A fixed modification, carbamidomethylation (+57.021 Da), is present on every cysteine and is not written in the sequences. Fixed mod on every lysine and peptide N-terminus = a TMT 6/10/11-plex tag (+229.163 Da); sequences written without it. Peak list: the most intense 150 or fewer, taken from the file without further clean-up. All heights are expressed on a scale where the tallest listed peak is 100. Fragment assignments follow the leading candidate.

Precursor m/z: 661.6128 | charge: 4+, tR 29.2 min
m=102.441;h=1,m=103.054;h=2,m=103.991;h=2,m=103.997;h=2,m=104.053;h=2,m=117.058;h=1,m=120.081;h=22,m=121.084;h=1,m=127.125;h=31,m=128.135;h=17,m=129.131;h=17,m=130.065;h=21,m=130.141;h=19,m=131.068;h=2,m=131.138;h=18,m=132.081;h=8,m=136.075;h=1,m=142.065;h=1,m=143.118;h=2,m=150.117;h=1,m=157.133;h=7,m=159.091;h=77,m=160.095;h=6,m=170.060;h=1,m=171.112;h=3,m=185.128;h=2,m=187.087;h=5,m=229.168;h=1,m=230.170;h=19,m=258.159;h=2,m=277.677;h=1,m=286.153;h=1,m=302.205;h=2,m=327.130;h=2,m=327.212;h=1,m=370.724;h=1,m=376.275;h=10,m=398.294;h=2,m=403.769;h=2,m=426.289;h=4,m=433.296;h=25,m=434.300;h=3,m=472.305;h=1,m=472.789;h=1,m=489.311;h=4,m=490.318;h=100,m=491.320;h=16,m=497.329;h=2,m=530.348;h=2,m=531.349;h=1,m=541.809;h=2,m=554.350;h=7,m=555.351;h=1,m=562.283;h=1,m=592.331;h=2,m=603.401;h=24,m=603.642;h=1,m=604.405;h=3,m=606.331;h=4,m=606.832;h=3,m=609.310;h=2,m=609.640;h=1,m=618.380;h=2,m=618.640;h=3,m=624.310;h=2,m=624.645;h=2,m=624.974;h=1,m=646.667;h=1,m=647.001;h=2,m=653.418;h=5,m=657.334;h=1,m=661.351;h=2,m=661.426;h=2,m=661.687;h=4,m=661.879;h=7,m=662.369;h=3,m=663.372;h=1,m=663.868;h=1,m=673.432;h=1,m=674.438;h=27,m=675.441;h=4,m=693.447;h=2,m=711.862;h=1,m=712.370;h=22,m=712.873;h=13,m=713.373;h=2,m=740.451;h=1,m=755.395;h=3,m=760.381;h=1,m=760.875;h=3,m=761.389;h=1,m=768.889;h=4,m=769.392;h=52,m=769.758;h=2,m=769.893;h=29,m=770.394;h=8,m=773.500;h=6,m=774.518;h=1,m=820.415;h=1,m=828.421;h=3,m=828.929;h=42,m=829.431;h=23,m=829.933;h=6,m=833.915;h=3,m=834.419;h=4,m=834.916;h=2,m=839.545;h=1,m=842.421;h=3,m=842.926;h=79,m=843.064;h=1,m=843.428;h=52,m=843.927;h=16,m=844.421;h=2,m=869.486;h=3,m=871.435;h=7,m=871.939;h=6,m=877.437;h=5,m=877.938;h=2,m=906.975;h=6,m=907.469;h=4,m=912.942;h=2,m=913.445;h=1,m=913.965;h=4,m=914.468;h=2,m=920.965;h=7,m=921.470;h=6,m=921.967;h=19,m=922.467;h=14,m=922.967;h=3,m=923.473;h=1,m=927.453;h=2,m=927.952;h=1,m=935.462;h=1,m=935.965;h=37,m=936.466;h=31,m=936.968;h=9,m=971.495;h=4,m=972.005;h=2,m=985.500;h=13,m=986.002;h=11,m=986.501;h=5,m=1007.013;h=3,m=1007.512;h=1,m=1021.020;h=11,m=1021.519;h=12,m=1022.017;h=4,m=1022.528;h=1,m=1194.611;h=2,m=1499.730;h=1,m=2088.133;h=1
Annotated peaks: y1+ +K (376.275) | y2+ +G (433.296) | y3+ +G (490.318) | y4+ +L (603.401) | y4++ (302.205) | y5+ +A (674.438) | y6+ +V (773.500) | b2+ +PV (426.289) | b3+ +Q (554.350) | b4+ +V (653.418) | b5+ +S (740.451) | b6+ +E (869.486) | b8++ +GR (541.809) | b9++ +E (606.331) | b11++ +PD (712.370) | b12++ +N (769.392) | b13++ +F (842.926) | b14++ +W (935.965) | b15++ +V (985.500) | b16++ +A (1021.020) | y3-H2O+ (472.305) | b12-H2O++ (760.381) | b12-NH3++ (760.875) | b13-H2O++ (833.915) | b13-NH3++ (834.419) | b14-NH3++ (927.453) | a2+ (398.294) | internal VA-CO (143.118) | internal AL-CO (157.133) | internal VA (171.112) | internal AL (185.128) | internal WV-CO (258.159) | internal WV (286.153) | internal PDN (327.130) | imm(F) (120.081) | imm(W) (159.091) | cleaved tag (230.170) | reporter ion (127.125) | reporter ion (128.135) | reporter ion (129.131) | reporter ion (130.141) | reporter ion (131.138) | imm(F) isotope (121.084) | imm(W) isotope (160.095) | y2+ isotope (434.300) | y3+ isotope (491.320) | b3+ isotope (555.351) | y4+ isotope (604.405) | b9++ isotope (606.832) | y5+ isotope (675.441) | b11++ isotope (712.873) | b11++ 2nd isotope (713.373) | b12++ isotope (769.893) | b12++ 2nd isotope (770.394) | b13-NH3++ isotope (834.916) | b13++ isotope (843.428) | b13++ 2nd isotope (843.927) | b13++ 3rd isotope (844.421) | b14-NH3++ isotope (927.952) | b14++ isotope (936.466) | b14++ 2nd isotope (936.968) | b15++ isotope (986.002) | b15++ 2nd isotope (986.501) | b16++ isotope (1021.519) | b16++ 2nd isotope (1022.017) | b16++ 3rd isotope (1022.528)
Top candidate: PVQVSEGREPDNFWVALGGK
Estimated probability: 0.99
Theoretical neutral mass: 2642.4222 Da; From protein: Gelsolin (GSN, O93510); Organism: Gallus gallus; Neutral mass: 2642.422 Da; Order not fixed by the main ion series: P1-V2, G7-R8, P10-D11

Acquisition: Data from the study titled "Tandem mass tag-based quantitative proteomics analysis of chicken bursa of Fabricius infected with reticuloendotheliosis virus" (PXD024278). The sample was sourced from Gallus gallus. Sample details: strain: specific-pathogen-free chicken; material: bursa of Fabricius; fraction: 5. Proteolytic enzyme: trypsin. MS2 spectra: HCD, acquired on Q Exactive Plus.